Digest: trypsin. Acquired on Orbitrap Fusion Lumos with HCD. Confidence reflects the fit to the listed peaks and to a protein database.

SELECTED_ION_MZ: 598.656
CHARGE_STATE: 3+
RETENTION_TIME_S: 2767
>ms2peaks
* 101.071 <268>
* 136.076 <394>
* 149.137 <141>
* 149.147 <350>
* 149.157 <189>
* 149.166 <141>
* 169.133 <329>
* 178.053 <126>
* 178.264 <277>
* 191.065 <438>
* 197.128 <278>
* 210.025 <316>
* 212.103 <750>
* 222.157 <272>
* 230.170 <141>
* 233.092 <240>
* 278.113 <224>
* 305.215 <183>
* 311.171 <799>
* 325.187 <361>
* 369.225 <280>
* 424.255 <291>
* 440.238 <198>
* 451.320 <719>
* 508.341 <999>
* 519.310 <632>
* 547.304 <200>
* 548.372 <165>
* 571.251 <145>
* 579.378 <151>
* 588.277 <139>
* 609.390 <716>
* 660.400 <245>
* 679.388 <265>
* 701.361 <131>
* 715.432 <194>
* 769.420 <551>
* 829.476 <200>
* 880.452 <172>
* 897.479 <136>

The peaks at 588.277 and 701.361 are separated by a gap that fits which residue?
The gap equals 113.084 and corresponds to leucine or isoleucine (L/I), which has a residue mass of 113.084.

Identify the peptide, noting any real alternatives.
YNPNVLPVQC[Carbamidomethyl]TGK[TMTpro] (prob. 0.99)

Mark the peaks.
imm(Q) 101.07
imm(Y) 136.08
b2 278.11
intact tag 305.22
int(PNV) 311.17
int(PVQ) 325.19
int(PNVL) 424.26
y5-H2O(2+) 440.24
y1 451.32
y2 508.34
y7(2+) 547.30
b5-NH3 571.25
b5 588.28
y3 609.39
b6 701.36
y4 769.42
b8-NH3 880.45
b8 897.48

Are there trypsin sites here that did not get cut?
None were missed.

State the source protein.
Sodium/potassium-transporting ATPase subunit beta-1 (Atp1b1, P14094), residues 205 to 217.

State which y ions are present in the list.
y1, y2, y3, y4 and y7.

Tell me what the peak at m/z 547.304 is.
You are looking at y7(2+) at m/z 547.304, which corresponds to the last 7 residues (PVQCTGK), charge 2+.